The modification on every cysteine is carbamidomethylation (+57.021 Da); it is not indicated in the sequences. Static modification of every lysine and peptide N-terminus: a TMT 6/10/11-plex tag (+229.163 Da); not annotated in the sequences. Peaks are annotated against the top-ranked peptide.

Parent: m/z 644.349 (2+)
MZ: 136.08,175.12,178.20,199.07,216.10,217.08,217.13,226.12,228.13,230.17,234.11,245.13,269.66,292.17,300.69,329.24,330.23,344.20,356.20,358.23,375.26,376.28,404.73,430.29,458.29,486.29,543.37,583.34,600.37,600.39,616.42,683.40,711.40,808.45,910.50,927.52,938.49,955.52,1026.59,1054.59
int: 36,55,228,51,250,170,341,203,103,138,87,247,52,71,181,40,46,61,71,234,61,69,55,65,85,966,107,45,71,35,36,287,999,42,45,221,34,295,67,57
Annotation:
234.11,y2
358.23,b1
486.29,b2
583.34,b3
711.40,b4
808.45,b5
955.52,b6
1054.59,b7
216.10,y2-H2O
217.08,y2-NH3
938.49,b6-NH3
330.23,a1
458.29,a2
683.40,a4
927.52,a6
1026.59,a7
217.13,PF-CO internal
226.12,QP internal
228.13,VQ internal
245.13,PF internal
344.20,PFV internal
230.17,cleaved tag
Possible identities: {"QQPQPFVQS": "confident"}
PTMs: only the fixed ones
Chemical formula: C55[13C]4H91N14[15N]O17
Bonds covered: 7 of 8
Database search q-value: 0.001
Protein match: Hydroxysteroid dehydrogenase-like protein 2 (Hsdl2, Q2TPA8)
Stretches of unproven order: Q8-S9

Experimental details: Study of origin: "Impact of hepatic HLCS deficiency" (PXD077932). The origin of the sample is Mus musculus. The sample: run type: fraction series; material: liver; genotype: Hlcs floxed; time: 24 h fasted; tmt mix: eGFP-injected control and iCre-injected Hlcs liver knockout; fraction: 20. The proteins were cleaved with trypsin. Spectra were recorded on Orbitrap Fusion Lumos using HCD fragmentation.